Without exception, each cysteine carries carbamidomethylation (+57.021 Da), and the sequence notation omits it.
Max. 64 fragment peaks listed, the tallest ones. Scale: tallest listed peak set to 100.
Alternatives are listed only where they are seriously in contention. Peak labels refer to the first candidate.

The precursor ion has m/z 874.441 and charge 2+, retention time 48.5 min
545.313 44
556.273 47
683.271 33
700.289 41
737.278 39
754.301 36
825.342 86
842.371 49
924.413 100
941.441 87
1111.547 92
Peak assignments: b6 (700.289) | b8 +AA (842.371) | b9 +V (941.441) | b11 +LG (1111.547) | b6-NH3 (683.271) | b7-NH3 (754.301) | b8-NH3 (825.342) | b9-NH3 (924.413)
Match: NEVNNEAAVLGFVGAPF - 0.85
PTMs: none
Molecular formula: C79H118N20O25
Matched intensity: 80%
Measured neutral mass: 1746.867 Da
Peptide ends: one end was not made by the enzyme

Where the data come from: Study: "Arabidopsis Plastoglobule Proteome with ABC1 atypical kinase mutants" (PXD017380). Species of origin: Arabidopsis thaliana. Sample details: strain: Col-0; time: 2.5 weeks growth; medium: soil, 16 hour photoperiod. Protease: trypsin. Acquisition was done on Q Exactive.